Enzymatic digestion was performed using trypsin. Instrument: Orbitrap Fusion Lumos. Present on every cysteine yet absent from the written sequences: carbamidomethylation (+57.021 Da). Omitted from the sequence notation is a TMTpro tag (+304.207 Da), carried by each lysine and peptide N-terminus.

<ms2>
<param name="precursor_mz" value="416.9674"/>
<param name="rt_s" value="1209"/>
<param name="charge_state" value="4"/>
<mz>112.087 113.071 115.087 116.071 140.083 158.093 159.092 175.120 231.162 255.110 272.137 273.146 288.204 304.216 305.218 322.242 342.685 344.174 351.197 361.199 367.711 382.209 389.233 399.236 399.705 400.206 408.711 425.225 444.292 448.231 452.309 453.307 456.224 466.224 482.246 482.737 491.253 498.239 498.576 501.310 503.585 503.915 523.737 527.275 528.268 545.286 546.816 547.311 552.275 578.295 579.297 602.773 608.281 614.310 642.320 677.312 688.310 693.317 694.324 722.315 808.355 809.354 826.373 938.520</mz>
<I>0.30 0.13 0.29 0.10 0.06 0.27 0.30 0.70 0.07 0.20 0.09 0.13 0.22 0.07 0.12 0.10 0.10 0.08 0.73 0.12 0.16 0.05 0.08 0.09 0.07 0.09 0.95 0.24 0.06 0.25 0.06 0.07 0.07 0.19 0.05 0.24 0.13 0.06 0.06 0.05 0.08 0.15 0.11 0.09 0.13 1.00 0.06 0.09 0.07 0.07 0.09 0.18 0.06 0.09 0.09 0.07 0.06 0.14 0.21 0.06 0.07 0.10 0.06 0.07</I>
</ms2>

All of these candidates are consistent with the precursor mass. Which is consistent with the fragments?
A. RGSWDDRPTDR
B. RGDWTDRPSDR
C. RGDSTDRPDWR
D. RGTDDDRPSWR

Answer: D

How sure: high, 99%
Fragment assignments: Imm-R-NH3 = 112.087 | y1-NH3 = 158.093 | Imm-W = 159.092 | y1 = 175.120 | b1++ = 231.162 | internal DR = 272.137 | y4++ = 273.146 | tag ion = 305.218 | y5-NH3++ = 342.685 | y2-NH3 = 344.174 | y5++ = 351.197 | y2 = 361.199 | b4++ = 367.711 | y6-H2O++ = 399.705 | y6++ = 408.711 | b5++ = 425.225 | y3 = 448.231 | internal DRPS = 456.224 | y7++ = 466.224 | b6++ = 482.737 | b2-NH3 = 501.310 | y8++ = 523.737 | y4-H2O = 527.275 | y4 = 545.286 | b7-NH3++ = 552.275 | y10++ = 602.773